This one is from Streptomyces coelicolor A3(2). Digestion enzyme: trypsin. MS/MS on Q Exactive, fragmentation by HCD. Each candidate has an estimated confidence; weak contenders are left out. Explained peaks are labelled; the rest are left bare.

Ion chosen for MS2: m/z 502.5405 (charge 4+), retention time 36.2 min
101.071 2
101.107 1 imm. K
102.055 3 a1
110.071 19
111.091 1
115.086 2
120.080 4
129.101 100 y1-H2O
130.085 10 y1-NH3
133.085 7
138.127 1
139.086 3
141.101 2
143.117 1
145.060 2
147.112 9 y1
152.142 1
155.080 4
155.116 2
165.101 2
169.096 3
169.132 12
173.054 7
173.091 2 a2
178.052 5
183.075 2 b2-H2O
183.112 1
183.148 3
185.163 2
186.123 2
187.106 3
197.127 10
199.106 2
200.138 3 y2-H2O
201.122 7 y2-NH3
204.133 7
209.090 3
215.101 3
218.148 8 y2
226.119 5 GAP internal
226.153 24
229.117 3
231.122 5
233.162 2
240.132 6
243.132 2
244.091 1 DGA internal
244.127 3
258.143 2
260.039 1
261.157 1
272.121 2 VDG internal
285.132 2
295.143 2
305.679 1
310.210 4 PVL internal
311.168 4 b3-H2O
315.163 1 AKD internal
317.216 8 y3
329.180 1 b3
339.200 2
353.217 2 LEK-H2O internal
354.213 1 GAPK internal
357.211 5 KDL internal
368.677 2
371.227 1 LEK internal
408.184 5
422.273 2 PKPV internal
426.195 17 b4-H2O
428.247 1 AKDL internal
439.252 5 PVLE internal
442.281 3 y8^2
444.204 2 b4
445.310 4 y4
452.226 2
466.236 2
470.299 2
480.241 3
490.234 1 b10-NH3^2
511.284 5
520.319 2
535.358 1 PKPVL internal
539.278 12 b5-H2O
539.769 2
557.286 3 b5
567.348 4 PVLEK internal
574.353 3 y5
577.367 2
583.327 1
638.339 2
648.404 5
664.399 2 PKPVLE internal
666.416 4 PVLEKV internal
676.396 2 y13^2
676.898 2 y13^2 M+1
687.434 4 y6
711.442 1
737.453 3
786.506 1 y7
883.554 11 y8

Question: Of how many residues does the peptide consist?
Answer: Residues: 19.

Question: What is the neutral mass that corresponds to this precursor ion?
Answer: The calculation (m/z − 1.00728) × 4 returns 2006.133 Da.

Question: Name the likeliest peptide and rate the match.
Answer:
1. EAKDLVDGAPKPVLEKVAK (confidence 99%)